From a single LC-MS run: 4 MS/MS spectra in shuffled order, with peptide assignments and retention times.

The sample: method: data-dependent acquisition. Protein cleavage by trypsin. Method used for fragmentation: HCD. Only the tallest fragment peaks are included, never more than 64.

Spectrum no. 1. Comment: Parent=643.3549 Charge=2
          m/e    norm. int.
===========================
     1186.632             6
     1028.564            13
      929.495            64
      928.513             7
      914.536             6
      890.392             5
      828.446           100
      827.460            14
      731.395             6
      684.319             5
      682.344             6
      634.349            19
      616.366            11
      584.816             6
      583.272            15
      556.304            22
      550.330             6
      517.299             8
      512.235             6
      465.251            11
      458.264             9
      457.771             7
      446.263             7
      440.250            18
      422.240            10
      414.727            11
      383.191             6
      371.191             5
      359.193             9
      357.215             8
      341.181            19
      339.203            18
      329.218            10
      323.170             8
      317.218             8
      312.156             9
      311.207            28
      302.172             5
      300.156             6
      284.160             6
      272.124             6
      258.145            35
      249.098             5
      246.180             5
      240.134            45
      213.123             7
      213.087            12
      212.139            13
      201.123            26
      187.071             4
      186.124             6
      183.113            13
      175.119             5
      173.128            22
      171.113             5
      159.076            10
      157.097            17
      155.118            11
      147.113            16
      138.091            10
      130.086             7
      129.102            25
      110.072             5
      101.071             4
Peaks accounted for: 147.113 y_1, 246.180 y_2, 317.218 y_3, 446.263 y_4, 517.299 y_5, 616.366 y_6, 731.395 y_7, 828.446 y_8, 414.727 y_8^2+, 929.495 y_9, 465.251 y_9^2+, 1028.564 y_10, 1186.632 y_12, 157.097 b_2, 258.145 b_3, 357.215 b_4, 458.264 b_5, 130.086 y_1-NH3, 556.304 y_11-H2O^2+, 584.816 y_12-H2O^2+, 240.134 b_3-H2O, 339.203 b_4-H2O, 440.250 b_5-H2O, 129.102 a_2, 329.218 a_4, 634.349 prec-H2O^2+, 159.076 internal-GT, 171.113 internal-VA, 173.128 internal-TV-CO, 183.113 internal-TV-H2O, 201.123 internal-TV, 213.087 internal-PN[Deamidated], 272.124 internal-AEA, 284.160 internal-TVT-H2O, 300.156 internal-VAE, 302.172 internal-TVT, 312.156 internal-PN[Deamidated]V, 359.193 internal-GTVT, 371.191 internal-VAEA, 383.191 internal-PN[Deamidated]VA, 512.235 internal-PN[Deamidated]VAE, 583.272 internal-PN[Deamidated]VAEA
Ranking:
1. VGTVTPN[Deamidated]VAEAVK, probability 99%
Elution time: 25.8 minutes

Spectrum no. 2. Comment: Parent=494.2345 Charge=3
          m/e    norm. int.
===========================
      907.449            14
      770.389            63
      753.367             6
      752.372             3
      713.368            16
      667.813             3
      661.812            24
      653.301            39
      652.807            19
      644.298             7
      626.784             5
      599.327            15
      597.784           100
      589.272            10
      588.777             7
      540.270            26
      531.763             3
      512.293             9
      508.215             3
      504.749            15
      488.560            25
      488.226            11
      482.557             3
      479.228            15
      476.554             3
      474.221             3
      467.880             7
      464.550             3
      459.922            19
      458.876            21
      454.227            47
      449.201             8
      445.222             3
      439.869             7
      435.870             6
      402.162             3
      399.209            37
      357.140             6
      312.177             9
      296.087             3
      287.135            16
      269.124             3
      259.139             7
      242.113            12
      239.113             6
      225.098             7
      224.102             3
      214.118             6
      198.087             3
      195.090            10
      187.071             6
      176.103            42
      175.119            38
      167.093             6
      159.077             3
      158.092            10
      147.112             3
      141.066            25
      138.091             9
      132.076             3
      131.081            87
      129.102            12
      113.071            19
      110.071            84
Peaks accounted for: 175.119 y_1, 312.177 y_2, 399.209 y_3, 512.293 y_4, 599.327 y_5, 713.368 y_6, 770.389 y_7, 907.449 y_8, 454.227 y_8^2+, 504.749 y_9^2+, 540.270 y_10^2+, 597.784 y_11^2+, 661.812 y_12^2+, 159.077 b_1, 287.135 b_2, 402.162 b_3, 158.092 y_1-NH3, 752.372 y_7-H2O, 753.367 y_7-NH3, 445.222 y_8-H2O^2+, 588.777 y_11-H2O^2+, 589.272 y_11-NH3^2+, 652.807 y_12-H2O^2+, 653.301 y_12-NH3^2+, 269.124 b_2-H2O, 131.081 a_1, 259.139 a_2, 488.226 prec-H2O^3+, 488.560 prec-NH3^3+, 187.071 internal-DA, 225.098 internal-SH, 239.113 internal-TH, 110.071 immonium H
Ranking:
1. [Carbamidomethyl]-TQDATHGNSLSHR, probability 90%
Elution time: 14.3 minutes

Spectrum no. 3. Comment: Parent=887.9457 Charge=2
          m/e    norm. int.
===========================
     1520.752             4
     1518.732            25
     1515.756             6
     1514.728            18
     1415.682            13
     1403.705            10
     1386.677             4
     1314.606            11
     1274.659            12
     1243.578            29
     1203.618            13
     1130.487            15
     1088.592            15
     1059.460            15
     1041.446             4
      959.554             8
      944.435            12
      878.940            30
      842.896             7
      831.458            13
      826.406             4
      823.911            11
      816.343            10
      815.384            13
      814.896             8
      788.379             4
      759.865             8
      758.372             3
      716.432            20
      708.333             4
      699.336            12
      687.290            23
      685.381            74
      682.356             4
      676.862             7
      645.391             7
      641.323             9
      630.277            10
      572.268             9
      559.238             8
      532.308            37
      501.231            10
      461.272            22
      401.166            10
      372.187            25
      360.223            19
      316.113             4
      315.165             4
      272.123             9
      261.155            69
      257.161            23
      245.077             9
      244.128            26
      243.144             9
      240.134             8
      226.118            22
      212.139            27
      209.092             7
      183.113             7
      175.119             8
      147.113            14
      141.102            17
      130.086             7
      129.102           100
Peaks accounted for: 147.113 y_1, 261.155 y_2, 360.223 y_3, 461.272 y_4, 532.308 y_5, 645.391 y_6, 716.432 y_7, 831.458 y_8, 959.554 y_9, 1088.592 y_10, 1203.618 y_11, 1274.659 y_12, 1403.705 y_13, 1518.732 y_14, 759.865 y_14^2+, 823.911 y_15^2+, 257.161 b_2, 372.187 b_3, 501.231 b_4, 572.268 b_5, 687.290 b_6, 816.343 b_7, 944.435 b_8, 1059.460 b_9, 1130.487 b_10, 1243.578 b_11, 1314.606 b_12, 1415.682 b_13, 708.333 b_13^2+, 1514.728 b_14, 814.896 b_15^2+, 129.102 y_1-H2O, 130.086 y_1-NH3, 243.144 y_2-H2O, 244.128 y_2-NH3, 1386.677 y_13-NH3, 240.134 b_2-NH3, 1041.446 b_9-H2O, 699.336 b_13-H2O^2+, 878.940 prec-H2O^2+, 245.077 internal-DE, 315.165 internal-KDA, 316.113 internal-DEA
Ranking:
1. [Carbamidomethyl]-AKDEADEKDAIATVNK, probability 85%
Elution time: 16.5 minutes

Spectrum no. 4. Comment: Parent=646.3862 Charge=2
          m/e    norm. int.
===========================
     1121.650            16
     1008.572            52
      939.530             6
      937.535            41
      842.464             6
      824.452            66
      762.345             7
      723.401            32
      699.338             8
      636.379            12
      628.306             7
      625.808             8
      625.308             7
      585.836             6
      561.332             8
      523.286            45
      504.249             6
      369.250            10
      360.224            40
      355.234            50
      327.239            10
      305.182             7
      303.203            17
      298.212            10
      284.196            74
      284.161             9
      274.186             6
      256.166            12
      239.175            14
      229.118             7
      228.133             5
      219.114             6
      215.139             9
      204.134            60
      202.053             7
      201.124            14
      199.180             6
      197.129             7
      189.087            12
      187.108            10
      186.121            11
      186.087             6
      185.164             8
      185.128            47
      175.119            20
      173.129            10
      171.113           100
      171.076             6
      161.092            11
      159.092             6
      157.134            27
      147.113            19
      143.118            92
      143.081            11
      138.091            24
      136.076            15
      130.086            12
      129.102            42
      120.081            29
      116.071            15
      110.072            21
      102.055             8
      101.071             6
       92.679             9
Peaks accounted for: 147.113 y_1, 204.134 y_2, 303.203 y_3, 360.224 y_4, 523.286 y_5, 723.401 y_7, 824.452 y_8, 937.535 y_9, 1008.572 y_10, 1121.650 y_11, 561.332 y_11^2+, 171.113 b_2, 284.196 b_3, 355.234 b_4, 129.102 y_1-H2O, 130.086 y_1-NH3, 187.108 y_2-NH3, 143.118 a_2, 327.239 a_4, 157.134 internal-IA-CO, 161.092 internal-TS-CO, 171.076 internal-TS-H2O, 173.129 internal-SI-CO, 185.128 internal-IA, 189.087 internal-TS, 197.129 internal-LT-H2O, 201.124 internal-SI, 215.139 internal-LT, 298.212 internal-IAL, 136.076 immonium Y
Ranking:
1. AVIALTSIYGVGK, probability 99%
Elution time: 42.5 minutes